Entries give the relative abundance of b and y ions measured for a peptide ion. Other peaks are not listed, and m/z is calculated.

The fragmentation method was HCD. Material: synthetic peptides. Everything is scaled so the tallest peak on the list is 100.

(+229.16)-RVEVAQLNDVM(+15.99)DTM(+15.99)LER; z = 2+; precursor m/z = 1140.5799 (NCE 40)
175.119 100 y1
304.162 10 y2
386.271 35 b1
417.246 17 y3
485.340 5 b2
564.281 6 y4
570.340 10 b8++
614.382 32 b3
627.854 57 b9++
665.329 10 y5
677.388 8 b10++
713.451 12 b4
784.488 14 b5
912.546 18 b6
1025.630 10 b7
1139.673 12 b8
1254.700 99 b9
1353.769 7 b10

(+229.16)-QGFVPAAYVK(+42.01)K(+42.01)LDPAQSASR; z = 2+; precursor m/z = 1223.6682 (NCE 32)
175.119 4 y1
262.151 1 y2
333.188 1 y3
358.229 13 b1
415.250 8 b2
420.220 3 y4
548.279 1 y5
562.319 37 b3
661.387 47 b4
716.369 100 y7
758.440 1 b5
829.477 4 b6
831.396 4 y8
900.514 5 b7
944.480 2 y9
1063.577 2 b8
1114.585 2 y10
1162.646 3 b9
1284.691 1 y11
1332.751 1 b10
1383.759 1 y12
1730.968 2 b13
1785.949 2 y16

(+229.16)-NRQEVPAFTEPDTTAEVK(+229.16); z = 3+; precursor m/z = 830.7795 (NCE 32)
314.690 2 b3++
344.213 1 b1
376.276 53 y1
379.211 22 b4++
428.746 17 b5++
475.344 46 y2
477.272 13 b6++
500.314 3 b2
512.790 31 b7++
545.303 28 y8++
586.325 37 b8++
604.387 44 y3
609.824 1 y9++
636.849 39 b9++
675.424 49 y4
701.370 100 b10++
749.896 6 b11++
757.415 17 b4
776.472 31 y5
807.410 33 b12++
817.927 3 y13++
856.484 25 b5
857.934 8 b13++
877.519 28 y6
908.457 6 b14++
943.976 4 b15++
992.546 13 y7
1008.497 7 b16++
1024.574 10 b7
1058.031 2 b17++
1089.599 70 y8
1171.642 9 b8
1218.641 6 y9
1272.690 5 b9
1319.689 5 y10
1401.732 24 b10
1466.758 2 y11
1613.812 1 b12
1634.848 2 y13

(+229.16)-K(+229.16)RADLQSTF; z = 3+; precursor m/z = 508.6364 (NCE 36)
166.086 77 y1
267.134 33 y2
372.268 3 b2++
407.787 4 b3++
465.300 100 b4++
521.842 30 b5++
585.872 75 b6++
629.388 36 b7++
679.911 8 b8++

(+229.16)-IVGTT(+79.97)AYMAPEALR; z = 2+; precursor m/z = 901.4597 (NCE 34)
175.119 46 y1
288.203 4 y2
343.254 100 b1
359.240 18 y3
442.323 52 b2
499.344 19 b3
585.336 26 y5
600.392 14 b4
656.373 22 y6
787.413 16 y7
950.476 17 y8
1021.514 36 y9

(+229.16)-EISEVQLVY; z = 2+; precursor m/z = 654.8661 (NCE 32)
182.081 6 y1
281.150 6 y2
359.213 1 b1
472.297 5 b2
559.329 4 b3
688.371 82 b4
787.440 45 b5
915.498 100 b6
1028.583 25 b7
1127.651 1 b8

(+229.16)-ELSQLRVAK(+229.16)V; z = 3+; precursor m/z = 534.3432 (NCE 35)
359.213 33 b1
457.821 7 y6++
472.297 26 b2
475.344 37 y2
478.790 59 b6++
546.381 100 y3
559.329 37 b3
563.843 7 b8++
565.366 15 y8++
621.908 59 y9++
645.450 67 y4
687.387 78 b4
800.472 15 b5

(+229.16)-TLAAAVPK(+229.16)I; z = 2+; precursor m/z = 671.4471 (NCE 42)
331.218 50 b1
444.302 30 b2
489.360 6 y2
515.339 34 b3
586.413 100 y3
605.900 4 b8++
657.413 57 b5
685.481 9 y4
756.482 23 b6
827.555 4 y6
898.592 3 y7
1011.676 1 y8

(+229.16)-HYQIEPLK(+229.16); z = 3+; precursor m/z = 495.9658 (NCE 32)
245.184 1 y2++
265.650 2 b2++
293.710 25 y3++
329.679 85 b3++
367.229 18 b1
376.276 41 y1
386.221 17 b4++
450.742 9 b5++
489.360 20 y2
530.292 23 b2
586.413 100 y3
658.351 45 b3
715.455 12 y4
771.435 10 b4
828.539 4 y5
900.478 11 b5

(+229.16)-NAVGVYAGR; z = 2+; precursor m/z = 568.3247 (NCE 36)
175.119 42 y1
232.140 7 y2
303.178 8 y3
344.213 31 b1
415.250 37 b2
466.241 12 y4
514.319 25 b3
565.309 4 y5
571.340 80 b4
622.331 34 y6
670.409 100 b5
721.399 24 y7
792.436 41 y8
833.472 36 b6
904.509 18 b7

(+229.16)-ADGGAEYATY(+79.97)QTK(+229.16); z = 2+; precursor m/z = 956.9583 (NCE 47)
301.207 41 b1
376.276 42 y1
416.234 100 b2
473.256 19 b3
477.323 29 y2
530.277 48 b4
601.314 48 b5
605.382 9 y3
730.357 74 b6
848.412 3 y4
893.420 30 b7
949.459 2 y5
964.457 17 b8
1020.496 2 y6
1065.505 6 b9